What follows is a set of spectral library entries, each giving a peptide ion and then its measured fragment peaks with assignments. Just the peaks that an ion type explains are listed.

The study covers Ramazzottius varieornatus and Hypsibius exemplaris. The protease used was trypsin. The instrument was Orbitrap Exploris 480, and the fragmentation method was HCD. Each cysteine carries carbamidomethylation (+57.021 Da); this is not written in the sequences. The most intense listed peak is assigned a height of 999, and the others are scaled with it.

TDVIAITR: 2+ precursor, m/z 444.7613
157.133	22	int(IA-CO)
175.119	128	y(1)
185.131	50	int(IA)
185.165	147	int(VI-CO)
189.087	291	a(2)
199.072	69	b(2)-H2O
213.160	51	int(VI)
217.082	883	b(2)
259.140	94	y(2)-NH3
276.166	82	y(2)
284.197	25	int(VIA)
288.156	35	a(3)
298.139	52	b(3)-H2O
316.150	296	b(3)
372.225	28	y(3)-NH3
389.251	201	y(3)
460.288	999	y(4)
573.372	976	y(5)
672.441	574	y(6)
787.469	184	y(7)
Posterior probability: 0.99